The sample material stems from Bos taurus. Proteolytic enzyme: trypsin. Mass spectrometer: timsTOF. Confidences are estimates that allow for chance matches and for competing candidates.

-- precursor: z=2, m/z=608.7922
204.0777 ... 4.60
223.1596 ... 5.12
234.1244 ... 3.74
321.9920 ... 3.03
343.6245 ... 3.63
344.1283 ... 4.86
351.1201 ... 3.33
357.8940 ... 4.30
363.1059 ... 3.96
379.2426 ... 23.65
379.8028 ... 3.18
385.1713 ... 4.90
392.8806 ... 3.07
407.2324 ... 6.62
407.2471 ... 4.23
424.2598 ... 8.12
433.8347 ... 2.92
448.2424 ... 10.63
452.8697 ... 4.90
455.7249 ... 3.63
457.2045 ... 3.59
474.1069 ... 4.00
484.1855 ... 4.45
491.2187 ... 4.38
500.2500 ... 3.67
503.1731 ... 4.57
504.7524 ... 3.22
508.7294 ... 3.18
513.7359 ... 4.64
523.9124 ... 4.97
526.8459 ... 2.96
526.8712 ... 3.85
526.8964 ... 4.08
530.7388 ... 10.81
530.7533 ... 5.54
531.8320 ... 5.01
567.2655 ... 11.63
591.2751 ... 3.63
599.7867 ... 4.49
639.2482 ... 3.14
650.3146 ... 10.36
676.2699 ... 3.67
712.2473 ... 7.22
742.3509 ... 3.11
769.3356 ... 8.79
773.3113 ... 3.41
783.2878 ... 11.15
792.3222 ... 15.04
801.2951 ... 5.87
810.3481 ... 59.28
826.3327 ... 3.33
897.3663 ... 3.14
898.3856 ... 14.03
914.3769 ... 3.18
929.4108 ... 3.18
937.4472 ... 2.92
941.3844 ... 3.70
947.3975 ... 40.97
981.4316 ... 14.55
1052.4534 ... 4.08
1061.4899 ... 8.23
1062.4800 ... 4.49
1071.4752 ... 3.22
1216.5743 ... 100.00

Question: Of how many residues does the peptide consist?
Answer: 11 residues in total.

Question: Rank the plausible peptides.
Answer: GVLHC[Carbamidomethyl]AMETAK, probability 0.99

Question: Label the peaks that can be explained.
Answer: 379.2426 [a4]; 385.1713 [b7²⁺]; 407.2471 [b4]; 448.2424 [y4]; 491.2187 [b9-H2O²⁺]; 530.7533 [y9²⁺]; 567.2655 [b5]; 599.7867 [precursor-H2O²⁺]; 650.3146 [y6]; 769.3356 [b7]; 792.3222 [y7-H2O]; 810.3481 [y7]; 898.3856 [b8]; 929.4108 [y8-H2O]; 947.3975 [y8]; 981.4316 [b9-H2O]; 1052.4534 [b10-H2O]; 1216.5743 [precursor]

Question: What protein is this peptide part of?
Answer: Mitochondrial dicarboxylate carrier (SLC25A10, A0AAA9TQD3), residues 236 to 246.

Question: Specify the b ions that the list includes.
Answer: b4, b5, b7 and b8.

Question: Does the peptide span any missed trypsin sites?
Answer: None.